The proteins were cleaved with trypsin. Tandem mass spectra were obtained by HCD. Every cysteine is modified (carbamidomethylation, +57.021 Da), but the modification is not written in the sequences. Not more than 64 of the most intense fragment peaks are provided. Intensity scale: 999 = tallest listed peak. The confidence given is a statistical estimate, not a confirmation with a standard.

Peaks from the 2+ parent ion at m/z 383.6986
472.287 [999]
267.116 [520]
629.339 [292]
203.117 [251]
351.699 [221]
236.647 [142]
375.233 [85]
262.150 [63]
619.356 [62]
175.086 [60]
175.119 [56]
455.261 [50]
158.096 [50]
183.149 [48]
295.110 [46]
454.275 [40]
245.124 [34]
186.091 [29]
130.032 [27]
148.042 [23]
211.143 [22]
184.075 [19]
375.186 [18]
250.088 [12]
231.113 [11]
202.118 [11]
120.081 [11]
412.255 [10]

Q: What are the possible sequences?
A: M(ox)FPISR
Confidence: 0.99

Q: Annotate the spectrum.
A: y1 (175.119), y2 (262.150), y3 (375.233), y4 (472.287), y4++ (236.647), y5 (619.356), b2 (295.110), y2-NH3 (245.124), y4-H2O (454.275), y4-NH3 (455.261), b2-CH4SO (231.113), a2 (267.116), precursor-CH4SO++ (351.699), precursor-NH3++ (375.186), internal-PI-CO (183.149), internal-PI (211.143), immonium F (120.081)

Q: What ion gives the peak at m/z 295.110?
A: m/z 295.110 is labelled b2, which refers to the first 2 residues (MF), charge 1+.

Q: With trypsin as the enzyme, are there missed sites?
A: There are none.

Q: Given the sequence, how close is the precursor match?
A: The m/z should be 383.6994 in theory, so the error is -2.2 ppm.

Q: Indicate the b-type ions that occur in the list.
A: b2.